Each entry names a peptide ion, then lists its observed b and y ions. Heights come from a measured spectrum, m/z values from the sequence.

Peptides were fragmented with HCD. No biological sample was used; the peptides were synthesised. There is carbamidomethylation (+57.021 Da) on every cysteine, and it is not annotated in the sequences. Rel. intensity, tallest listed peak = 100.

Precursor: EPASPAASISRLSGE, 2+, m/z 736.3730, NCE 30
148.060 = 4 (y1)
205.082 = 6 (y2)
227.103 = 6 (b2)
292.114 = 4 (y3)
298.140 = 3 (b3)
385.172 = 7 (b4)
544.291 = 44 (y11++)
561.299 = 6 (y5)
587.807 = 6 (y12++)
624.299 = 2 (b7)
648.331 = 21 (y6)
671.852 = 5 (y14++)
761.415 = 15 (y7)
848.447 = 45 (y8)
919.484 = 52 (y9)
990.521 = 17 (y10)
1087.574 = 100 (y11)
1174.606 = 17 (y12)
1245.643 = 11 (y13)

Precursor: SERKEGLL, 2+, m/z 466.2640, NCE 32
132.102 = 59 (y1)
217.082 = 18 (b2)
245.186 = 19 (y2)
315.664 = 14 (b5++)
344.175 = 37 (b6++)
358.227 = 14 (y6++)
373.183 = 17 (b3)
400.717 = 100 (b7++)
422.748 = 3 (y7++)
501.278 = 32 (b4)
559.345 = 6 (y5)
630.321 = 58 (b5)
687.342 = 82 (b6)
715.446 = 10 (y6)
800.426 = 69 (b7)

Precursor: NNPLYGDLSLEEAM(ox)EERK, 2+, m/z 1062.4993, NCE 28
229.093 = 27 (b2)
303.214 = 8 (y2)
326.146 = 30 (b3)
432.257 = 7 (y3)
439.230 = 27 (b4)
602.293 = 12 (b5)
659.315 = 4 (b6)
708.334 = 4 (y5)
779.372 = 11 (y6)
843.388 = 17 (y14++)
887.426 = 7 (b8)
899.930 = 7 (y15++)
908.414 = 16 (y7)
948.456 = 100 (y16++)
974.458 = 6 (b9)
1005.478 = 8 (y17++)
1037.457 = 16 (y8)
1150.541 = 15 (y9)
1237.573 = 30 (y10)
1350.657 = 16 (y11)
1465.684 = 5 (y12)
1522.705 = 51 (y13)
1685.769 = 24 (y14)